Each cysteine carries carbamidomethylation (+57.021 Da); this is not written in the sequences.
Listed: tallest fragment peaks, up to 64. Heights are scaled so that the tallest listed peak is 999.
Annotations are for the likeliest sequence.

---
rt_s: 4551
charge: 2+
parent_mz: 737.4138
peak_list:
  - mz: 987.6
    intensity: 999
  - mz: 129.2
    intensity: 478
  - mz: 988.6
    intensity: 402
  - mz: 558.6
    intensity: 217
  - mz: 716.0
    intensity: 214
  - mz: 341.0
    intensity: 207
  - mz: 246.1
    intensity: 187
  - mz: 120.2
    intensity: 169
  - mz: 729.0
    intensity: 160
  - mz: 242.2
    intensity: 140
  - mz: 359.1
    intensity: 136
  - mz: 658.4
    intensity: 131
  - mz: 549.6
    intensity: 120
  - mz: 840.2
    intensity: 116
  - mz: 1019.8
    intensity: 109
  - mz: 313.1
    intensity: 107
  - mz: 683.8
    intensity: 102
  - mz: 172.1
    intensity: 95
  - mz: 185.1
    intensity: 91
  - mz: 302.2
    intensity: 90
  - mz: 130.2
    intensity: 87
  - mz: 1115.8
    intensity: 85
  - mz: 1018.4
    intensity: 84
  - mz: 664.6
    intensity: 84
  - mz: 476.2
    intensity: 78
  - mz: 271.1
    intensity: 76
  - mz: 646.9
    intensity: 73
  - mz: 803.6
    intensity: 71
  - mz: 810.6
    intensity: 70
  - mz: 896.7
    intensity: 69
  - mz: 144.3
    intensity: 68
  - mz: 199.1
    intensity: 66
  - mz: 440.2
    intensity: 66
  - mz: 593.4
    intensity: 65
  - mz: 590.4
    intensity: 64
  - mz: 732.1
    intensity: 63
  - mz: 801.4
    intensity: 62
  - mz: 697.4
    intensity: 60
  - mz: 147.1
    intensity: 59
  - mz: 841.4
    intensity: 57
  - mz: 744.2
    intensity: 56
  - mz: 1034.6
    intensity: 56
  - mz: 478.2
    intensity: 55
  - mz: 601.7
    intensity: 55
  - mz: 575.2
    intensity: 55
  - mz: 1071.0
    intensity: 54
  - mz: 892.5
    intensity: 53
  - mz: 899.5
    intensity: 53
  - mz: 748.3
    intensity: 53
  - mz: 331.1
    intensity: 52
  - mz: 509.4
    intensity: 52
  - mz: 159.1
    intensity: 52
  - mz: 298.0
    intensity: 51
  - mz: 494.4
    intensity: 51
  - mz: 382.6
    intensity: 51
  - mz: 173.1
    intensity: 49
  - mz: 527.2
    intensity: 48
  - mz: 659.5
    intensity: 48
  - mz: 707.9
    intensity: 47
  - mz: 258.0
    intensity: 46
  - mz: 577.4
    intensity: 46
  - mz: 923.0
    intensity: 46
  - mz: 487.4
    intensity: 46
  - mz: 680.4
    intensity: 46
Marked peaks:
147.1 → y1 +K
476.2 → y4 +LSE
577.4 → y5 +T
987.6 → y9
494.4 → y9^2
1115.8 → y10 +K
558.6 → y10^2
658.4 → y12^2 +SL
159.1 → b1 +[Carbamyl]-D
246.1 → b2 +S
359.1 → b3 +L
487.4 → b4 +K
697.4 → b6 +PI
810.6 → b7 +L
129.2 → y1-H2O
549.6 → y10-H2O^2
341.0 → b3-H2O
680.4 → b6-NH3
331.1 → a3
664.6 → y6 or b12^2
988.6 → y9 M+1
Candidate: [Carbamyl]-DSLKPILSTLSEK
Estimated confidence: likely

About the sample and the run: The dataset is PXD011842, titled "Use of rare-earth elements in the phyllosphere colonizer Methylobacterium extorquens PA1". Sample: Methylorubrum extorquens PA1. Experimental condition: strain: PA1; material: bacterial cells. The proteins were cleaved with trypsin. Measured on Orbitrap Fusion (HCD). MS2 resolution: low (0.5 m/z tolerance).